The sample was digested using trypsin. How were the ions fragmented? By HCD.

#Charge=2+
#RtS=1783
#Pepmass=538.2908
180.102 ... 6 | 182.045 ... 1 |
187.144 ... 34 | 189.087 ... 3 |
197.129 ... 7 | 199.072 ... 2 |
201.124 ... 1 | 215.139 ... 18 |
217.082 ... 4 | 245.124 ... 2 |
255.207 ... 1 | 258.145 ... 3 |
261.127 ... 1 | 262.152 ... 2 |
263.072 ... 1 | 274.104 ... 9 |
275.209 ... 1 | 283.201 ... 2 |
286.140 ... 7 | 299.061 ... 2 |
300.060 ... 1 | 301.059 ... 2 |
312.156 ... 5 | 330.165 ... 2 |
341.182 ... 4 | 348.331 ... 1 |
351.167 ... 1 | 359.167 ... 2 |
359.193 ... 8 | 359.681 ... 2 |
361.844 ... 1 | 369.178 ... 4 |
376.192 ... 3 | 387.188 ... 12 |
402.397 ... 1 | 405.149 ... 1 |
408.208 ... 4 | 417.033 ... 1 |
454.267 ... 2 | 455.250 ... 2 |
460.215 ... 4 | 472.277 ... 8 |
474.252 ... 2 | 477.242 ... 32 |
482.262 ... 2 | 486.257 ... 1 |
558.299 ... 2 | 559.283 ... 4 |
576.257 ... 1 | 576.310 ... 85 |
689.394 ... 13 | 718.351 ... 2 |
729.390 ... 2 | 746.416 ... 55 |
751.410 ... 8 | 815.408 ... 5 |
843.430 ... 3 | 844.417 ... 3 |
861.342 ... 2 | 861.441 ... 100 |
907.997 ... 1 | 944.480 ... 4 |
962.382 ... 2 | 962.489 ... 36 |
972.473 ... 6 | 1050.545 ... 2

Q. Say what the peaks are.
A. y2 = 262.15, y3 = 376.19, y4 = 477.24, y5 = 576.31, y6 = 689.39, y7 = 746.42, y8 = 861.44, y9 = 962.49, b2 = 215.14, b3 = 330.17, b4 = 387.19, y2-NH3 = 245.12, y3-NH3 = 359.17, y4-NH3 = 460.22, y5-H2O = 558.30, y5-NH3 = 559.28, y7-NH3 = 729.39, y8-H2O = 843.43, y8-NH3 = 844.42, y9-H2O = 944.48, b2-H2O = 197.13, b3-H2O = 312.16, b4-H2O = 369.18, b5-H2O = 482.26, a2 = 187.14, a4 = 359.19, int(TD-CO) = 189.09, int(TD-H2O) = 199.07, int(VT) = 201.12, int(TD) = 217.08, int(TDG) = 274.10, int(DGI) = 286.14

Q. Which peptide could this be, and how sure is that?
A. LTDGIVTNSR [99%]

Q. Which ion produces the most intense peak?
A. At m/z 861.441: y8, corresponding to the last 8 residues (DGIVTNSR), charge 1+.

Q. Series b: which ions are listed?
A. b2, b3 and b4.